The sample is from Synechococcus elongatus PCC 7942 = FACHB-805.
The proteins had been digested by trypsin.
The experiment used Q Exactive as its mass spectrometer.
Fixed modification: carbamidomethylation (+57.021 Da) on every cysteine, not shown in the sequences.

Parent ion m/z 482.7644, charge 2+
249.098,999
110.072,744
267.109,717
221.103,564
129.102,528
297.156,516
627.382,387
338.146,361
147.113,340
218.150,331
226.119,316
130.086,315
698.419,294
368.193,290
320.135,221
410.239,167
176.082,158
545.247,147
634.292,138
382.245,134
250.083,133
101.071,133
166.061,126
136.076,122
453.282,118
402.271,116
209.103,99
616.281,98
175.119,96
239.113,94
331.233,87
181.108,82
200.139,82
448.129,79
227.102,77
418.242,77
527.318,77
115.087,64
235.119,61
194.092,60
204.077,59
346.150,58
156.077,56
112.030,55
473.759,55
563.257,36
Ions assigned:
249.098 b2-H2O
110.072 imm H
267.109 b2
129.102 y1-H2O
297.156 int APQ
627.382 y6
338.146 b3
147.113 y1
218.150 y2
226.119 int PQ
130.086 y1-NH3
698.419 y7
368.193 int APQA
320.135 b3-H2O
410.239 int PQAI
545.247 b5-H2O
634.292 b6
101.071 imm Q
402.271 y4
209.103 int HA
616.281 b6-H2O
239.113 a2
331.233 y3
181.108 int HA-CO
200.139 y2-H2O
418.242 y8²⁺
473.759 precursor-H2O²⁺
563.257 b5
Putative peptide: EHAPQAIAK (99%)
Share of listed intensity explained: 79%; Bonds covered: 7 of 8; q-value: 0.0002; Protein: 3-isopropylmalate dehydratase small subunit (Synpcc7942_2548, Q31K41); Species: Synechococcus elongatus; Measured neutral mass: 963.514 Da